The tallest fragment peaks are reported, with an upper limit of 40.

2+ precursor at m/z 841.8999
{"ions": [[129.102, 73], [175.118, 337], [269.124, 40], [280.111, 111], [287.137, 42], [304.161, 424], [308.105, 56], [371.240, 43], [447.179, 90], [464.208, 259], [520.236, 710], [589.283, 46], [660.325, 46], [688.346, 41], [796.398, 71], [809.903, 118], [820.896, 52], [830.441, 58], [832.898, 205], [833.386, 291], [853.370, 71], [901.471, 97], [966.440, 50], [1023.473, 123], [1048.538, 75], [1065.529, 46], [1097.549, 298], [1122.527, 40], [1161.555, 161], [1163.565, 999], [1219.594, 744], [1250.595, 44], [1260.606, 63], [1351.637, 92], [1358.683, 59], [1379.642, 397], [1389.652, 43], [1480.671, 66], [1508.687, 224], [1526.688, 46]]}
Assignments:
- y(1), 175.118
- y(2), 304.161
- y(4), 520.236
- y(7), 853.370
- y(9), 1023.473
- y(11), 1219.594
- y(12)(2+), 688.346
- b(2), 308.105
- b(3), 464.208
- b(5), 660.325
- b(7), 830.441
- b(8), 901.471
- b(9), 1048.538
- b(10), 1163.565
- b(11), 1250.595
- b(12), 1379.642
- b(13), 1508.687
- y(2)-NH3, 287.137
- y(12)-NH3, 1358.683
- b(3)-NH3, 447.179
- a(2), 280.111
- a(12), 1351.637
- p-H2O(2+), 832.898
- p-NH3(2+), 833.386
Rank 1: C(+57.02)FRPVGLAFDSEER
Chance of being right: 99%
Modifications: carbamidomethylation on C1
Calculated monoisotopic mass: 1681.7882 Da
Precursor mass error: -1.8 ppm
Intensity explained: 82%
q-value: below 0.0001
Measured neutral mass: 1681.785 Da
Order taken from the database: C1-F2, P4-V5, G6-L7

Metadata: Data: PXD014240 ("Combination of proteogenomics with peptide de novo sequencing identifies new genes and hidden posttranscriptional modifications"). The sample was taken from Sordaria macrospora. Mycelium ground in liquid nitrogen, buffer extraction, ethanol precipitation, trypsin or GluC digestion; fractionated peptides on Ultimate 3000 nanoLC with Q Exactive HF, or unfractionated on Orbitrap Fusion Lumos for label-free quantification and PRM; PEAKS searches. The sample: strain: R19027 (wild type); genotype: wild type; genome: PRJNA391581; material: mycelium; time: 7 days; medium: BMM liquid medium; method: trypsin digestion, pH 8. Enzymatic digestion was performed using trypsin.